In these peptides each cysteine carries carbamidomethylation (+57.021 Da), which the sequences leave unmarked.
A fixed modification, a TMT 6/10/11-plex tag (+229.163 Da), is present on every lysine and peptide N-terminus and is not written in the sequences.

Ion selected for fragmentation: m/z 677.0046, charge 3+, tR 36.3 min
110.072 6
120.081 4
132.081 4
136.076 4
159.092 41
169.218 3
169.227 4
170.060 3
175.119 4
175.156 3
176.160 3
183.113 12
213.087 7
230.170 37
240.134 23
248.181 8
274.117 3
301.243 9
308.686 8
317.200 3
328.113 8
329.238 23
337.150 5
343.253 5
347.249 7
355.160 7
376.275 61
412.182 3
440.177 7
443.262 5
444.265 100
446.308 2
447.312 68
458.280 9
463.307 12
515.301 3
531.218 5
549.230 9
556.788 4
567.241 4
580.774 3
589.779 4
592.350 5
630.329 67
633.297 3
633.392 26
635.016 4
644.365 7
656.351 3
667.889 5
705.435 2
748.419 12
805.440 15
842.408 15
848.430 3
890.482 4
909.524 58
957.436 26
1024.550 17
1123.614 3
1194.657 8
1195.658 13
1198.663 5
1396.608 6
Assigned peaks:
376.275  y_1
447.312  y_2
633.392  y_3
317.200  y_3(2+)
748.419  y_4
805.440  y_5
343.253  b_1
458.280  b_2
515.301  b_3
630.329  b_4
842.408  b_6
957.436  b_7
1396.608  b_12
308.686  y_3-NH3(2+)
213.087  int(DP)
328.113  int(DPD)
159.092  immonium W
230.170  tag ion
Best candidate: IDGDPDDGE[Dehydrated]VGDWAK, 0.85
Chemical formula: C83[13C]8H135N19[15N]2O31
Calculated mass: 2027.9842 Da
Species: Oceanidesulfovibrio marinus

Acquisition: Derived from Oceanidesulfovibrio marinus. Conditions of this sample: run type: fraction series; strain: CS1; material: cells. Enzymatic digestion was performed using trypsin. Measured on Q Exactive Plus (HCD).